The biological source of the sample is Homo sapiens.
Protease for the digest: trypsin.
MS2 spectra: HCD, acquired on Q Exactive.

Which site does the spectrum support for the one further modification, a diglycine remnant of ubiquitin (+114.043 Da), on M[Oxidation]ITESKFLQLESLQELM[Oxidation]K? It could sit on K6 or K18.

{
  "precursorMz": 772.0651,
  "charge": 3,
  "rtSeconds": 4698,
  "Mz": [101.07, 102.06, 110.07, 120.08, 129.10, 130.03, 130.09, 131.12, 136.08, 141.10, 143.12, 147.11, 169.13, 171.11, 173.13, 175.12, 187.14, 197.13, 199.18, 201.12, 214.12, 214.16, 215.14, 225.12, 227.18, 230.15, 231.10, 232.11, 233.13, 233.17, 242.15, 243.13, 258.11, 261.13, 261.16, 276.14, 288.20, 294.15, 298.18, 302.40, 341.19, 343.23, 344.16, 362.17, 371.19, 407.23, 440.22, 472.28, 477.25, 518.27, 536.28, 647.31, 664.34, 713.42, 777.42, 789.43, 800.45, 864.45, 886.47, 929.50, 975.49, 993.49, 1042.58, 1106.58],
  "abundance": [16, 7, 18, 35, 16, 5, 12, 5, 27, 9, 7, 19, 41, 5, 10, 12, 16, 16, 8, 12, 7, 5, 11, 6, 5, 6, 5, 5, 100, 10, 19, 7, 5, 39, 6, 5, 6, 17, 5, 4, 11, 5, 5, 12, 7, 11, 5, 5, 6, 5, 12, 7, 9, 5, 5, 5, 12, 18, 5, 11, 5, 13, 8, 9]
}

The evidence from y1 at 147.11, y2 at 294.15 and y7 at 864.45 fits K6 and not K18. M[Oxidation]ITESK[GG]FLQLESLQELM[Oxidation]K, with K6 as the site.

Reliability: 99%
Peak assignments: {"immonium Q": 101.07, "immonium E": 102.06, "immonium F": 120.08, "y1-H2O": 129.10, "y1-NH3": 130.09, "y1": 147.11, "int SL-CO": 173.13, "int IT-CO": 187.14, "b2-CH4SO": 197.13, "int SL": 201.12, "int LQ-CO": 214.16, "int IT": 215.14, "int LE-H2O": 225.12, "y2-CH4SO": 230.15, "int TE": 231.10, "a2": 233.13, "int FL-CO": 233.17, "int LQ": 242.15, "int LE": 243.13, "int QE": 258.11, "b2": 261.13, "int FL": 261.16, "y2-H2O": 276.14, "y2": 294.15, "b3-CH4SO": 298.18, "y3-CH4SO": 343.23, "b3-H2O": 344.16, "b3": 362.17, "int QLE": 371.19, "y3": 407.23, "y4-CH4SO": 472.28, "int SK[GG]F": 477.25, "y4-H2O": 518.27, "y4": 536.28, "y5-NH3": 647.31, "y5": 664.34, "y6-CH4SO": 713.42, "y6": 777.42, "y7-CH4SO": 800.45, "y7": 864.45, "y8-CH4SO": 929.50, "y8-H2O": 975.49, "y8": 993.49, "y9-CH4SO": 1042.58, "y9": 1106.58}